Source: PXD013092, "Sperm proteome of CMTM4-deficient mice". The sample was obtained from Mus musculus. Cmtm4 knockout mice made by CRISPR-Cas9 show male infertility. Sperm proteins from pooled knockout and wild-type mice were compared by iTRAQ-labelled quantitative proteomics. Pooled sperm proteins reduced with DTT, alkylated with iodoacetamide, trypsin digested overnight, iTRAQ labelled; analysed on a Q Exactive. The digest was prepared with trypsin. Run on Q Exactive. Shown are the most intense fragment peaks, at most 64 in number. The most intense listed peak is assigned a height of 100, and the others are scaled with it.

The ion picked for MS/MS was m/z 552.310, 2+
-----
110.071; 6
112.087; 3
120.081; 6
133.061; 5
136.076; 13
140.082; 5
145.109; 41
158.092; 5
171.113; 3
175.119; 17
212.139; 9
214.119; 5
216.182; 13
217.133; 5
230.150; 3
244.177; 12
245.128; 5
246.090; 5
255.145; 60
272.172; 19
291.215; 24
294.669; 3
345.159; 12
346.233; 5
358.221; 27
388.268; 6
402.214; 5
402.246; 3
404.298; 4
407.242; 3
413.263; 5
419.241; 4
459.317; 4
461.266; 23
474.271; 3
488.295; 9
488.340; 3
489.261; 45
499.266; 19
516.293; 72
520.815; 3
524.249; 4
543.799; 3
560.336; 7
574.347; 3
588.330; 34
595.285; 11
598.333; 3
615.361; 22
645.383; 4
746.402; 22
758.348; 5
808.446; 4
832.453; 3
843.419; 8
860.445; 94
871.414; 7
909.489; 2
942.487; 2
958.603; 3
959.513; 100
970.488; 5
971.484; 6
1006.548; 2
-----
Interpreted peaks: 175.119 (y1 +R), 272.172 (y2 +P), 419.241 (y3 +F), 516.293 (y4 +P), 615.361 (y5 +V), 746.402 (y6 +M), 860.445 (y7 +N), 244.177 (b1 +(itraq4)-V), 358.221 (b2 +N), 489.261 (b3 +M), 588.330 (b4 +V), 832.453 (b6 +PF), 158.092 (y1-NH3), 255.145 (y2-NH3), 402.214 (y3-NH3), 499.266 (y4-NH3), 598.333 (y5-NH3), 843.419 (y7-NH3), 216.182 (a1), 461.266 (a3), 560.336 (a4), 543.799 (precursor-NH3^2), 217.133 (PF-CO internal), 245.128 (PF internal), 246.090 (NM internal), 345.159 (NMV internal), 112.087 (Imm-R-NH3), 120.081 (Imm-F), 145.109 (intact tag)
Proposed sequence: (itraq4)-VNMVPFPR
Conf.: almost certain
Also possible: none found
Mods: an iTRAQ 4-plex tag on the N-terminus
Theoretical neutral mass: 1102.6079 Da
Matched intensity: 68%
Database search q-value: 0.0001
Stretches of unproven order: none